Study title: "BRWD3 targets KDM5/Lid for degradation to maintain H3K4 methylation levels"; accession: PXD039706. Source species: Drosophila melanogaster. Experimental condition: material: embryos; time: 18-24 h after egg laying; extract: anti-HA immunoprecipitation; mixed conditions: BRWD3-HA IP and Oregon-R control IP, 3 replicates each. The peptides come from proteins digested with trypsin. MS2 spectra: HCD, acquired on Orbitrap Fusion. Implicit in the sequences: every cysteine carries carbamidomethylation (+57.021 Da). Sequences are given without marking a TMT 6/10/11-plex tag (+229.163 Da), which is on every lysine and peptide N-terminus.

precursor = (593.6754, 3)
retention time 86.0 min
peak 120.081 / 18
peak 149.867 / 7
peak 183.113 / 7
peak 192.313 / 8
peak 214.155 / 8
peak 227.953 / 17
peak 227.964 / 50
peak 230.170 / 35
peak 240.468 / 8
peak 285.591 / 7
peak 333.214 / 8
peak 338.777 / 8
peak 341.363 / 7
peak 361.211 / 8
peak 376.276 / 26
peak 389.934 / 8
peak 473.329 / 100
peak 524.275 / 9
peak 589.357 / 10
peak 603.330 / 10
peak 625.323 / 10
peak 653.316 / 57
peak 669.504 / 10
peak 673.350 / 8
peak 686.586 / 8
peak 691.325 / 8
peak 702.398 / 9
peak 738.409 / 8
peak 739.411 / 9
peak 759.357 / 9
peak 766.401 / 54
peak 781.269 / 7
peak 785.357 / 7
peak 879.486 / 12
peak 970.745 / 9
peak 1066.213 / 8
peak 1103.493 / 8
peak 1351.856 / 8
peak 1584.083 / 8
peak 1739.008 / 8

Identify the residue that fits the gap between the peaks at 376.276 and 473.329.
That is a gap of 97.053, so it matches proline (P) (residue mass 97.053).

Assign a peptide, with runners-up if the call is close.
MYELIQIADPK - very strong

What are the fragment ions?
* 473.329 = y2+
* 653.316 = b3+
* 766.401 = b4+
* 230.170 = cleaved tag
* 376.276 = y1+
* 879.486 = b5+
* 625.323 = a3+
* 524.275 = b2+
* 333.214 = a1+
* 738.409 = a4+
* 361.211 = b1+

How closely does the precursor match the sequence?
Taking 593.6757 as the calculated m/z, the error equals -0.6 ppm.